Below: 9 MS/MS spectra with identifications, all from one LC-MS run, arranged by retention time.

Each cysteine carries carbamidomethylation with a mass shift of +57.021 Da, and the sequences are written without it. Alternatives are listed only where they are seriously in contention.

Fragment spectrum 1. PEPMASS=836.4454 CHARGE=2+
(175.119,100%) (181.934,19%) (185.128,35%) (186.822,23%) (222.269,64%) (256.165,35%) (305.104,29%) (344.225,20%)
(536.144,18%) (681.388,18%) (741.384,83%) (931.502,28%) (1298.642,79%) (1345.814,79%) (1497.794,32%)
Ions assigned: 175.12 y1; 741.38 y7; 185.13 b2; 256.17 b3; 931.50 b9; 1497.79 b15; 1298.64 y12-NH3
Best hit: LAATPSAYRPPAATER
ID confidence: good
Mods: none
Bond coverage: 4 of 15
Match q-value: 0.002
Taxon: Sordaria macrospora
Measured neutral mass: 1670.876 Da
Residues whose order the peaks leave open: L1-A2, T4-R9, P10-E15

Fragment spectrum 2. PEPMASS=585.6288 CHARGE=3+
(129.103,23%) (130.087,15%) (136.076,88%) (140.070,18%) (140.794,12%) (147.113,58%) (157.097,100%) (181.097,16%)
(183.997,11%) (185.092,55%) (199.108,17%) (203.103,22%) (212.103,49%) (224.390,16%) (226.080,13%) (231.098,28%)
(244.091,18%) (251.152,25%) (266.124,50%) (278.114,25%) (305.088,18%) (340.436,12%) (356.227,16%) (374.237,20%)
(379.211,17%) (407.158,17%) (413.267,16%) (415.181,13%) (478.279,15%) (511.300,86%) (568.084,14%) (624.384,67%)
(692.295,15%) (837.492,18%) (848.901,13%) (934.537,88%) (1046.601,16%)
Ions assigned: 147.11 y1; 374.24 y3; 511.30 y4; 624.38 y5; 837.49 y7; 934.54 y8; 185.09 b2; 415.18 b4; 692.30 b6; 129.10 y1-H2O; 130.09 y1-NH3; 356.23 y3-H2O; 157.10 a2; 181.10 int PT-H2O; 199.11 int PT; 203.10 int TE-CO; 212.10 int PN; 226.08 int NE-H2O; 231.10 int TE; 244.09 int NE; 251.15 int LH; 266.12 int HQ; 278.11 int YN; 379.21 int LHQ; 407.16 int EYN; 478.28 int VLHQ; 136.08 immonium Y
Best hit: SPTEYNEPNVLHQVK
ID confidence: firm
Mods: none
Bond coverage: 9 of 14
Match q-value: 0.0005
Taxon: Sordaria macrospora
Measured neutral mass: 1753.865 Da
Residues whose order the peaks leave open: S1-P2, T3-E4, Y5-N6, N9-V10, Q13-V14

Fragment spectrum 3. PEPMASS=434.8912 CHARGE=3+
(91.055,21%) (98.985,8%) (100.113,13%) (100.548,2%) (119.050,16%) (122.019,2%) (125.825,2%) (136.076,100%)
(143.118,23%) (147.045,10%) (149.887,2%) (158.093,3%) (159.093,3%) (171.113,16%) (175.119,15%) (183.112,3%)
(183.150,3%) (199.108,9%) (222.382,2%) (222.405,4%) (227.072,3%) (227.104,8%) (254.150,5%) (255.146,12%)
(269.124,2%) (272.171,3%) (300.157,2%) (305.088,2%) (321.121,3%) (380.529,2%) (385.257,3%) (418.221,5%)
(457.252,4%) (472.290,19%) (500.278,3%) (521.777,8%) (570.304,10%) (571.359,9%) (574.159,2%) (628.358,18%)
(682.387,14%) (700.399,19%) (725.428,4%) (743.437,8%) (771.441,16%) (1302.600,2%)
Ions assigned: 175.12 y1; 418.22 y3; 628.36 y5; 457.25 y7²⁺; 521.78 y8²⁺; 570.30 y9²⁺; 158.09 y1-NH3; 136.08 immonium Y; 159.09 immonium W
Best hit: YPEERPLGWR
ID confidence: firm
Mods: none
Bond coverage: 6 of 9
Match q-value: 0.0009
Taxon: Sordaria macrospora
Measured neutral mass: 1301.652 Da
Residues whose order the peaks leave open: E4-R5, P6-L7, G8-W9

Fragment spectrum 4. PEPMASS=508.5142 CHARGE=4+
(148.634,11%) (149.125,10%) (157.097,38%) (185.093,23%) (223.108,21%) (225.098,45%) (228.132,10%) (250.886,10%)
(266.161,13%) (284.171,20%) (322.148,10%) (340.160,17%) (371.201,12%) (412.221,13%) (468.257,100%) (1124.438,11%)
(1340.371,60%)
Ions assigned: 284.17 y2; 371.20 y3; 468.26 y4; 185.09 b2; 412.22 b4; 266.16 y2-H2O; 157.10 a2; 225.10 int SH
Best hit: SPINPADHM[Oxidation]ILASSLPSHK
ID confidence: good
Mods: oxidation on M9
Bond coverage: 5 of 18
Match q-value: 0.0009
Taxon: Sordaria macrospora
Measured neutral mass: 2030.028 Da
Residues whose order the peaks leave open: S1-P2, I3-N4, P5-L15, H18-K19

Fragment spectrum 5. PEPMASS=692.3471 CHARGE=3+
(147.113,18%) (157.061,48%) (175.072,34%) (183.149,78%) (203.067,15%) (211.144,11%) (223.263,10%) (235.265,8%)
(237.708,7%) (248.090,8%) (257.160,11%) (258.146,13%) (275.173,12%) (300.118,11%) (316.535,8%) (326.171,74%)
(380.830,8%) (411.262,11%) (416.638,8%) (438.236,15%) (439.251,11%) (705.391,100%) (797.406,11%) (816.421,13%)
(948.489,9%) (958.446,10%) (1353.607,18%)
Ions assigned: 147.11 y1; 275.17 y2; 438.24 y3; 705.39 y6; 948.49 y8; 203.07 b2; 300.12 b3; 257.16 y2-H2O; 258.15 y2-NH3; 816.42 y7-NH3; 1353.61 b12-NH3; 175.07 a2; 183.15 int PL-CO; 211.14 int PL; 326.17 int DPL
Best hit: SDPLDLKDDKDQPGLYQK
ID confidence: good
Mods: none
Bond coverage: 7 of 17
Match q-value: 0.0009
Taxon: Sordaria macrospora
Measured neutral mass: 2074.019 Da
Residues whose order the peaks leave open: S1-D2, L4-K10, D11-Q12, P13-L15

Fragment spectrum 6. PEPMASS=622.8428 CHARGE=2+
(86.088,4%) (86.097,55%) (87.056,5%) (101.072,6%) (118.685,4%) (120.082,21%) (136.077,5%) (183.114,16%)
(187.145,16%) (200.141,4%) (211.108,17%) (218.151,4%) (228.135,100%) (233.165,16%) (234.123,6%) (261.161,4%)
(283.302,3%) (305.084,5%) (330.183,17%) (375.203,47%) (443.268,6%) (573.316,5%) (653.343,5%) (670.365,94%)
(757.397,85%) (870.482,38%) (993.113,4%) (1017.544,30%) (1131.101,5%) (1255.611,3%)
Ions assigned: 573.32 y6; 670.37 y7; 757.40 y8; 870.48 y9; 1017.54 y10; 228.14 b2; 375.20 b3; 653.34 y7-NH3; 211.11 b2-NH3; 200.14 a2; 233.17 int FL-CO; 261.16 int FL; 86.10 immonium L/I; 87.06 immonium N; 101.07 immonium Q; 120.08 immonium F
Best hit: INFLSPGQGVGR
ID confidence: good
Mods: none
Bond coverage: 5 of 11
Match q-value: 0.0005
Taxon: Sordaria macrospora
Measured neutral mass: 1243.671 Da
Residues whose order the peaks leave open: I1-N2, G7-R12

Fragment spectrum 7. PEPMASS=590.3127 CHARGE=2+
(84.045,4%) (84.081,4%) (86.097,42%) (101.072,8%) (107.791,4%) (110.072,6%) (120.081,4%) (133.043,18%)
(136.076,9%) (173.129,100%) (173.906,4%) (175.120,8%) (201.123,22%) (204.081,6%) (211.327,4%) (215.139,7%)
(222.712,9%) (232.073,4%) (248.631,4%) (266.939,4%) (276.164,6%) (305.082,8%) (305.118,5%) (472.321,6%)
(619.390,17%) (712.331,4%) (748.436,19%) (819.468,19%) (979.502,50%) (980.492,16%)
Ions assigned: 175.12 y1; 472.32 y4; 619.39 y5; 748.44 y6; 819.47 y7; 979.50 y8; 201.12 b2; 173.13 a2; 204.08 int CA-CO; 232.07 int CA; 84.05 immonium E-H2O; 86.10 immonium L/I; 120.08 immonium F; 133.04 immonium C(cam)
Best hit: TVCAEFALLR
ID confidence: firm
Mods: only the fixed ones
Bond coverage: 6 of 9
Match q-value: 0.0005
Taxon: Sordaria macrospora
Measured neutral mass: 1178.611 Da
Residues whose order the peaks leave open: T1-V2, A7-L9

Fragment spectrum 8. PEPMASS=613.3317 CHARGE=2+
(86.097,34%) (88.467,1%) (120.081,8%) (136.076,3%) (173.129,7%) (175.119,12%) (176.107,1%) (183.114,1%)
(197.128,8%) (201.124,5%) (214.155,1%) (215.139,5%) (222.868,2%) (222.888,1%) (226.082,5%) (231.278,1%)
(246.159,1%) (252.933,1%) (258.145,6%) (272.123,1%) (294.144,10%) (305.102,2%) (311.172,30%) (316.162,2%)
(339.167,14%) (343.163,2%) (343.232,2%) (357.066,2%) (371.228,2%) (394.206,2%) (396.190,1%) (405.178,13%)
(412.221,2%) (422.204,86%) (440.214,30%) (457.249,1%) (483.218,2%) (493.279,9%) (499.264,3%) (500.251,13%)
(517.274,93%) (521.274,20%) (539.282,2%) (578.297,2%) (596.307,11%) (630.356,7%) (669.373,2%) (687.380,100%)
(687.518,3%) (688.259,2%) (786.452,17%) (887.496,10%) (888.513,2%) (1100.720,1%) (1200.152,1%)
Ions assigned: 175.12 y1; 246.16 y2; 517.27 y5; 630.36 y6; 687.38 y7; 786.45 y8; 887.50 y9; 226.08 b2; 339.17 b3; 440.21 b4; 539.28 b5; 596.31 b6; 316.16 y3-NH3; 499.26 y5-H2O; 500.25 y5-NH3; 669.37 y7-H2O; 422.20 b4-H2O; 521.27 b5-H2O; 578.30 b6-H2O; 311.17 a3; 412.22 a4; 173.13 int TV-CO; 183.11 int TV-H2O; 197.13 int IT-H2O; 201.12 int TV; 215.14 int IT; 258.15 int TVG; 272.12 int PSS; 343.16 int PSSA; 371.23 int ITVG; 86.10 immonium L/I
Best hit: [Gln->pyro-Glu]-QNITVGIPSSAR
ID confidence: firm
Mods: cyclisation to pyroglutamate on the N-terminus
Bond coverage: 8 of 11
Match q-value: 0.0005
Taxon: Sordaria macrospora
Measured neutral mass: 1224.649 Da
Residues whose order the peaks leave open: Q1-N2, P8-S10

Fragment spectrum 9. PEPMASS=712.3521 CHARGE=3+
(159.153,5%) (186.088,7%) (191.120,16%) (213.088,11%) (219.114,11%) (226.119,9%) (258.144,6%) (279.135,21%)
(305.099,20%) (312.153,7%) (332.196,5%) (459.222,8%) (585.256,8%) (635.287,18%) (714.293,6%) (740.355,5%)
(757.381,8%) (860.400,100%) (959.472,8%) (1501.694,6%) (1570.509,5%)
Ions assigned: 635.29 y5; 860.40 y7; 959.47 y8; 219.11 b2; 332.20 b3; 757.38 b7; 258.14 y2-H2O; 740.36 b7-NH3; 191.12 a2; 186.09 int GQ; 213.09 int PD; 226.12 int PQ; 312.15 int PDV; 459.22 int PDVF; 714.29 int PQTEEE
Best hit: FALNPDVFSGQVPQTEEEK
ID confidence: good
Mods: none
Bond coverage: 6 of 18
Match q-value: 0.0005
Taxon: Sordaria macrospora
Measured neutral mass: 2134.034 Da
Residues whose order the peaks leave open: F1-A2, N4-V7, F8-Q11, P13-Q14, T15-K19

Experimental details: The sample originates from Sordaria macrospora. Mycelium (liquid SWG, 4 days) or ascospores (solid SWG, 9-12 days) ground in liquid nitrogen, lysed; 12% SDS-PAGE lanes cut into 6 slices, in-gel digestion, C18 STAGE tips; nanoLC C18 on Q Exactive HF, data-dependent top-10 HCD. Recorded for this sample: genotype: wild type; medium: SWG medium. Enzyme: trypsin. Spectra were recorded on Q Exactive HF using HCD fragmentation.